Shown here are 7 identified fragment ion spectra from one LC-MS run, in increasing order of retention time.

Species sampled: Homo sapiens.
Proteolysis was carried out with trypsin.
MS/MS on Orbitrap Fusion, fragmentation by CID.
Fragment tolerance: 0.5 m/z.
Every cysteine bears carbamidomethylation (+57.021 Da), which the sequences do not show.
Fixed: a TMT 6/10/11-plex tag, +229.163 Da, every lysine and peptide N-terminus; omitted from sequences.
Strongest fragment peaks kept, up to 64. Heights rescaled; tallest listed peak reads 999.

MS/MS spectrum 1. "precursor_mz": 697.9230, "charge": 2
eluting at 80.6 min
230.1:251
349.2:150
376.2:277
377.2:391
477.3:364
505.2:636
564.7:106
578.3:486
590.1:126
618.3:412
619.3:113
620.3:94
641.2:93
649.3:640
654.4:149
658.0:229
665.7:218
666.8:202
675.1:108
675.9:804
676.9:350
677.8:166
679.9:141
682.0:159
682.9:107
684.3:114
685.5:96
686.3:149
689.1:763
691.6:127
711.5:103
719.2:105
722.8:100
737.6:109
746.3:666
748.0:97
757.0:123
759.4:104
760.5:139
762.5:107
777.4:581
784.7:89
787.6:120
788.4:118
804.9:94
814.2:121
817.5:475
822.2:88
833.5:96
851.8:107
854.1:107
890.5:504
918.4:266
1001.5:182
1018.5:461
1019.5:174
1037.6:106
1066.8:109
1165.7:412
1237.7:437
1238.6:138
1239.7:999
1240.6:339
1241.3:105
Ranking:
#1 FQLQATTK, probability 0.99
Bonds covered: 7 of 7
Order taken from the database: none
Peaks accounted for:
230.1:251 = ?
349.2:150 = a1+
376.2:277 = y1+
377.2:391 = b1+
477.3:364 = y2+ or a2+
505.2:636 = b2+
564.7:106 = ?
578.3:486 = y3+
590.1:126 = ?
618.3:412 = b3+
619.3:113 = b3+ M+1
620.3:94 = ?
641.2:93 = ?
649.3:640 = y4+
654.4:149 = ?
658.0:229 = ?
665.7:218 = ?
666.8:202 = ?
675.1:108 = ?
675.9:804 = ?
676.9:350 = ?
677.8:166 = ?
679.9:141 = ?
682.0:159 = ?
682.9:107 = ?
684.3:114 = ?
685.5:96 = ?
686.3:149 = ?
689.1:763 = precursor-H2O++
691.6:127 = ?
711.5:103 = ?
719.2:105 = ?
722.8:100 = ?
737.6:109 = ?
746.3:666 = b4+
748.0:97 = ?
757.0:123 = ?
759.4:104 = y5-H2O+
760.5:139 = ?
762.5:107 = ?
777.4:581 = y5+
784.7:89 = ?
787.6:120 = ?
788.4:118 = ?
804.9:94 = ?
814.2:121 = ?
817.5:475 = b5+
822.2:88 = ?
833.5:96 = ?
851.8:107 = ?
854.1:107 = ?
890.5:504 = y6+
918.4:266 = b6+
1001.5:182 = b7-H2O+ or y7-NH3+
1018.5:461 = y7+
1019.5:174 = ?
1037.6:106 = ?
1066.8:109 = ?
1165.7:412 = ?
1237.7:437 = ?
1238.6:138 = ?
1239.7:999 = ?
1240.6:339 = ?
1241.3:105 = ?

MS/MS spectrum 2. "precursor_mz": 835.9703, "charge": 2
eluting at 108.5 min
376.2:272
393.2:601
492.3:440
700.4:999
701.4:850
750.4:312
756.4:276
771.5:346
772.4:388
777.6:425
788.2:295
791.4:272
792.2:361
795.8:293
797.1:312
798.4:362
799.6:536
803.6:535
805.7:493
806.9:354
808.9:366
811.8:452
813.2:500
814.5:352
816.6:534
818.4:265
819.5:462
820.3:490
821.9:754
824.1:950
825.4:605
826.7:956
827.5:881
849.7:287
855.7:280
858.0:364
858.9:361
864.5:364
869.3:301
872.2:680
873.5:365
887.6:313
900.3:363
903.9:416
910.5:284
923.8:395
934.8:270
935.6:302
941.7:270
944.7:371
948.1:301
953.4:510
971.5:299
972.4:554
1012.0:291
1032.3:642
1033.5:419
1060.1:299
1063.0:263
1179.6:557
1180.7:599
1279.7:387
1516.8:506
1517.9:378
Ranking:
#1 YVFCTAPINK, probability 0.99
Bonds covered: 5 of 9
Order taken from the database: F3-T5, P7-N9
Peaks accounted for:
376.2:272 = y1+
393.2:601 = b1+
492.3:440 = b2+
700.4:999 = y4+
701.4:850 = ?
750.4:312 = ?
756.4:276 = ?
771.5:346 = y5+
772.4:388 = ?
777.6:425 = ?
788.2:295 = ?
791.4:272 = ?
792.2:361 = ?
795.8:293 = ?
797.1:312 = ?
798.4:362 = ?
799.6:536 = ?
803.6:535 = ?
805.7:493 = ?
806.9:354 = ?
808.9:366 = ?
811.8:452 = ?
813.2:500 = ?
814.5:352 = ?
816.6:534 = ?
818.4:265 = ?
819.5:462 = ?
820.3:490 = ?
821.9:754 = ?
824.1:950 = ?
825.4:605 = ?
826.7:956 = precursor-H2O++
827.5:881 = ?
849.7:287 = ?
855.7:280 = ?
858.0:364 = ?
858.9:361 = ?
864.5:364 = ?
869.3:301 = ?
872.2:680 = ?
873.5:365 = ?
887.6:313 = ?
900.3:363 = b5+
903.9:416 = ?
910.5:284 = ?
923.8:395 = ?
934.8:270 = ?
935.6:302 = ?
941.7:270 = ?
944.7:371 = ?
948.1:301 = ?
953.4:510 = b6-H2O+
971.5:299 = b6+
972.4:554 = ?
1012.0:291 = ?
1032.3:642 = ?
1033.5:419 = ?
1060.1:299 = ?
1063.0:263 = ?
1179.6:557 = y8+
1180.7:599 = ?
1279.7:387 = ?
1516.8:506 = ?
1517.9:378 = ?

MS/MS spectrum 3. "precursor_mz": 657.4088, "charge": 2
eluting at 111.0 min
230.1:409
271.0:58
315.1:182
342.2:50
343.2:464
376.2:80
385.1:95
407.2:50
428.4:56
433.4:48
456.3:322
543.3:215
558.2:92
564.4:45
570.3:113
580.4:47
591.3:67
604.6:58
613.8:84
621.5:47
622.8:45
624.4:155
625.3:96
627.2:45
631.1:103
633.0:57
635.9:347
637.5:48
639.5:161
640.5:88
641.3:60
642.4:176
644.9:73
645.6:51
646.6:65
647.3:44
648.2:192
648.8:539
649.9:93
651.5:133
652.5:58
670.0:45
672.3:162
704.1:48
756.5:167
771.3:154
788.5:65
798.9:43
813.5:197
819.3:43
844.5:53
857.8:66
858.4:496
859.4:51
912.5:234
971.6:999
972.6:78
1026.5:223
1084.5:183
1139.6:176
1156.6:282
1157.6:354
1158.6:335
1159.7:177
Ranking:
#1 ILSVNGVNLR, probability 0.99
Bonds covered: 9 of 9
Order taken from the database: none
Peaks accounted for:
230.1:409 = ?
271.0:58 = ?
315.1:182 = a1+
342.2:50 = ?
343.2:464 = b1+
376.2:80 = ?
385.1:95 = y3-NH3+
407.2:50 = ?
428.4:56 = a2+
433.4:48 = ?
456.3:322 = b2+
543.3:215 = b3+
558.2:92 = y5+
564.4:45 = ?
570.3:113 = ?
580.4:47 = ?
591.3:67 = ?
604.6:58 = ?
613.8:84 = ?
621.5:47 = ?
622.8:45 = ?
624.4:155 = b4-H2O+
625.3:96 = ?
627.2:45 = ?
631.1:103 = ?
633.0:57 = ?
635.9:347 = ?
637.5:48 = ?
639.5:161 = ?
640.5:88 = ?
641.3:60 = ?
642.4:176 = b4+
644.9:73 = ?
645.6:51 = ?
646.6:65 = ?
647.3:44 = ?
648.2:192 = ?
648.8:539 = precursor-H2O++
649.9:93 = ?
651.5:133 = ?
652.5:58 = ?
670.0:45 = ?
672.3:162 = y6+
704.1:48 = ?
756.5:167 = b5+
771.3:154 = y7+
788.5:65 = ?
798.9:43 = ?
813.5:197 = b6+
819.3:43 = ?
844.5:53 = ?
857.8:66 = ?
858.4:496 = y8+
859.4:51 = y8+ M+1
912.5:234 = b7+
971.6:999 = y9+
972.6:78 = y9+ M+1
1026.5:223 = b8+
1084.5:183 = ?
1139.6:176 = b9+
1156.6:282 = ?
1157.6:354 = ?
1158.6:335 = ?
1159.7:177 = ?

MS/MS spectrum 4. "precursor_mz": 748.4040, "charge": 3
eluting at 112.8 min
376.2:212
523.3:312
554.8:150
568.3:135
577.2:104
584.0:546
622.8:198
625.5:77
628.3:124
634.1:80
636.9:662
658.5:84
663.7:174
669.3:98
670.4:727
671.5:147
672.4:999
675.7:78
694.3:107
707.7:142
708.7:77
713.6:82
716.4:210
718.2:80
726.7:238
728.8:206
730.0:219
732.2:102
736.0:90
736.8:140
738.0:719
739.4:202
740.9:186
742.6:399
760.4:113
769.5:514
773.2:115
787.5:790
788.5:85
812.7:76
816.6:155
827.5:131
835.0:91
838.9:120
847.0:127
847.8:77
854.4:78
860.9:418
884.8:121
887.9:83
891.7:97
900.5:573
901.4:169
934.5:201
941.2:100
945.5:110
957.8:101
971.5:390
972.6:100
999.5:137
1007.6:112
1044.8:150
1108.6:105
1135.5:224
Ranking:
#1 VVSTNYNQHAMVFFK, probability 0.99
Bonds covered: 9 of 14
Order taken from the database: V1-Y6
Peaks accounted for:
376.2:212 = y1+
523.3:312 = y2+
554.8:150 = y7++
568.3:135 = b8++
577.2:104 = ?
584.0:546 = ?
622.8:198 = ?
625.5:77 = ?
628.3:124 = ?
634.1:80 = ?
636.9:662 = b9++
658.5:84 = ?
663.7:174 = ?
669.3:98 = ?
670.4:727 = y3+
671.5:147 = y3+ M+1
672.4:999 = b10++
675.7:78 = y9++
694.3:107 = ?
707.7:142 = ?
708.7:77 = ?
713.6:82 = ?
716.4:210 = ?
718.2:80 = ?
726.7:238 = ?
728.8:206 = b11-H2O++
730.0:219 = ?
732.2:102 = ?
736.0:90 = ?
736.8:140 = ?
738.0:719 = b11++
739.4:202 = ?
740.9:186 = ?
742.6:399 = precursor-H2O+++
760.4:113 = ?
769.5:514 = y4+
773.2:115 = ?
787.5:790 = b12++
788.5:85 = ?
812.7:76 = ?
816.6:155 = ?
827.5:131 = ?
835.0:91 = ?
838.9:120 = ?
847.0:127 = ?
847.8:77 = ?
854.4:78 = ?
860.9:418 = b13++
884.8:121 = ?
887.9:83 = ?
891.7:97 = ?
900.5:573 = y5+
901.4:169 = y5+ M+1
934.5:201 = b14++
941.2:100 = ?
945.5:110 = ?
957.8:101 = ?
971.5:390 = y6+
972.6:100 = y6+ M+1
999.5:137 = ?
1007.6:112 = b7+
1044.8:150 = ?
1108.6:105 = y7+
1135.5:224 = b8+

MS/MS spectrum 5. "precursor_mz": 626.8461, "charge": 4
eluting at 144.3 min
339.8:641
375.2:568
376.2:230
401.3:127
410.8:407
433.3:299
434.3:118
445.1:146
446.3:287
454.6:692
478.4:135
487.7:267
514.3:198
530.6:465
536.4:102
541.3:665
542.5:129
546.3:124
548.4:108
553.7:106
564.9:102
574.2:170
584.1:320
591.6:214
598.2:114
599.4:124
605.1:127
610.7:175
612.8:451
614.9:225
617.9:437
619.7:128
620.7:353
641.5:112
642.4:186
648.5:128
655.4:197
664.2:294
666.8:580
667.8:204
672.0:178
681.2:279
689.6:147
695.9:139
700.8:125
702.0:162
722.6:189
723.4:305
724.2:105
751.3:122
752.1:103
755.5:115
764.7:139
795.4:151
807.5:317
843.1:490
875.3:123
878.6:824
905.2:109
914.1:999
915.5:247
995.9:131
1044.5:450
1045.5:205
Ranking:
#1 TPLHAAAFADHVECLQLLLR, probability 0.99
Bonds covered: 13 of 19
Order taken from the database: T1-L3, F8-D10, L18-R20
Peaks accounted for:
339.8:641 = b4++
375.2:568 = b5++
376.2:230 = ?
401.3:127 = y3+
410.8:407 = b6++
433.3:299 = ?
434.3:118 = ?
445.1:146 = ?
446.3:287 = b7++
454.6:692 = b11+++
478.4:135 = ?
487.7:267 = ?
514.3:198 = y4+
530.6:465 = b13+++
536.4:102 = ?
541.3:665 = b3+
542.5:129 = b3+ M+1
546.3:124 = ?
548.4:108 = ?
553.7:106 = ?
564.9:102 = ?
574.2:170 = ?
584.1:320 = b14+++
591.6:214 = ?
598.2:114 = ?
599.4:124 = ?
605.1:127 = ?
610.7:175 = ?
612.8:451 = b10++
614.9:225 = ?
617.9:437 = ?
619.7:128 = ?
620.7:353 = ?
641.5:112 = ?
642.4:186 = y5+
648.5:128 = ?
655.4:197 = ?
664.2:294 = ?
666.8:580 = ?
667.8:204 = ?
672.0:178 = ?
681.2:279 = b11++
689.6:147 = ?
695.9:139 = ?
700.8:125 = ?
702.0:162 = ?
722.6:189 = ?
723.4:305 = ?
724.2:105 = ?
751.3:122 = ?
752.1:103 = ?
755.5:115 = y6+
764.7:139 = ?
795.4:151 = b13++
807.5:317 = y13++
843.1:490 = y14++
875.3:123 = b14++
878.6:824 = y15++
905.2:109 = ?
914.1:999 = y16++
915.5:247 = y7+
995.9:131 = b16++
1044.5:450 = y8+
1045.5:205 = y8+ M+1

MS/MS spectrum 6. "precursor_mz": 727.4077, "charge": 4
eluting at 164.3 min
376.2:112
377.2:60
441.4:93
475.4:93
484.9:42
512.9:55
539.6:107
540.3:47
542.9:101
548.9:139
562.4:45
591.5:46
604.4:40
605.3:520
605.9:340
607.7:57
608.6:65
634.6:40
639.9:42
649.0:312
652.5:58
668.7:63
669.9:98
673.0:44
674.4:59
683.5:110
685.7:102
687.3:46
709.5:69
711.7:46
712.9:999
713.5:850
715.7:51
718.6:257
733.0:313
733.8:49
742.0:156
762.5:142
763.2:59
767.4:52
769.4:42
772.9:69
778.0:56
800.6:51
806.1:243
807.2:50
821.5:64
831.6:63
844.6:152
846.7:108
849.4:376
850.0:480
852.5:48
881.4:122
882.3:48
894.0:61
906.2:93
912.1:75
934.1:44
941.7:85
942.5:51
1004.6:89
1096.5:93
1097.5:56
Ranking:
#1 M(ox)LDLYSQISSVPIGYSHPALLK, probability 0.99
Bonds covered: 8 of 21
Order taken from the database: M1-D3, L4-Y5, S6-Q7, P12-L21
Peaks accounted for:
376.2:112 = y1+
377.2:60 = ?
441.4:93 = b5++
475.4:93 = ?
484.9:42 = ?
512.9:55 = ?
539.6:107 = ?
540.3:47 = ?
542.9:101 = ?
548.9:139 = b7++
562.4:45 = ?
591.5:46 = ?
604.4:40 = ?
605.3:520 = b3+
605.9:340 = ?
607.7:57 = ?
608.6:65 = ?
634.6:40 = ?
639.9:42 = ?
649.0:312 = b9++
652.5:58 = ?
668.7:63 = ?
669.9:98 = ?
673.0:44 = ?
674.4:59 = ?
683.5:110 = ?
685.7:102 = ?
687.3:46 = ?
709.5:69 = ?
711.7:46 = ?
712.9:999 = y11++
713.5:850 = ?
715.7:51 = ?
718.6:257 = ?
733.0:313 = b11-H2O++
733.8:49 = ?
742.0:156 = b11++
762.5:142 = y12++
763.2:59 = ?
767.4:52 = ?
769.4:42 = ?
772.9:69 = ?
778.0:56 = ?
800.6:51 = ?
806.1:243 = y13++
807.2:50 = ?
821.5:64 = ?
831.6:63 = ?
844.6:152 = ?
846.7:108 = ?
849.4:376 = y14++
850.0:480 = ?
852.5:48 = ?
881.4:122 = b5+
882.3:48 = b5+ M+1
894.0:61 = ?
906.2:93 = y15++
912.1:75 = ?
934.1:44 = ?
941.7:85 = ?
942.5:51 = ?
1004.6:89 = y17-H2O++
1096.5:93 = b7+
1097.5:56 = b7+ M+1

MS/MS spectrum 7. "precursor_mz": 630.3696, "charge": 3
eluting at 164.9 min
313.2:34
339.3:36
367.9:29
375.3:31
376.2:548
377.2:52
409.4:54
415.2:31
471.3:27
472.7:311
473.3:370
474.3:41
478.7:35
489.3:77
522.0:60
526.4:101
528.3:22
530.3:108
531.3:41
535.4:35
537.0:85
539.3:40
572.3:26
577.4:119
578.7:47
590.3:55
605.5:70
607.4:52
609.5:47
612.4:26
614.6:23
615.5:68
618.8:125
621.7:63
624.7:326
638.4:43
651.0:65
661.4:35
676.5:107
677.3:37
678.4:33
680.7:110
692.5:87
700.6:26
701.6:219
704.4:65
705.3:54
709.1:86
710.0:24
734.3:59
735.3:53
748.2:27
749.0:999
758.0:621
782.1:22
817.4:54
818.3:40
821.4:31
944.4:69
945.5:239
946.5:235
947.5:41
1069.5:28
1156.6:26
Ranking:
#1 VDFILQPLGM(ox)GPK, probability 0.99
Bonds covered: 7 of 12
Order taken from the database: V1-I4, P7-L8, G9-M10
Peaks accounted for:
313.2:34 = ?
339.3:36 = ?
367.9:29 = ?
375.3:31 = ?
376.2:548 = y1+
377.2:52 = y1+ M+1
409.4:54 = ?
415.2:31 = ?
471.3:27 = ?
472.7:311 = y7++
473.3:370 = y2+
474.3:41 = y2+ M+1
478.7:35 = ?
489.3:77 = ?
522.0:60 = ?
526.4:101 = ?
528.3:22 = ?
530.3:108 = y3+
531.3:41 = y3+ M+1
535.4:35 = ?
537.0:85 = y8++
539.3:40 = ?
572.3:26 = ?
577.4:119 = ?
578.7:47 = ?
590.3:55 = ?
605.5:70 = ?
607.4:52 = ?
609.5:47 = ?
612.4:26 = ?
614.6:23 = ?
615.5:68 = ?
618.8:125 = ?
621.7:63 = ?
624.7:326 = ?
638.4:43 = ?
651.0:65 = ?
661.4:35 = ?
676.5:107 = a4+
677.3:37 = ?
678.4:33 = ?
680.7:110 = b10++
692.5:87 = ?
700.6:26 = ?
701.6:219 = ?
704.4:65 = b4+
705.3:54 = ?
709.1:86 = b11++
710.0:24 = ?
734.3:59 = y5+
735.3:53 = ?
748.2:27 = ?
749.0:999 = ?
758.0:621 = ?
782.1:22 = ?
817.4:54 = b5+
818.3:40 = ?
821.4:31 = ?
944.4:69 = y7+
945.5:239 = b6+
946.5:235 = ?
947.5:41 = ?
1069.5:28 = ?
1156.6:26 = ?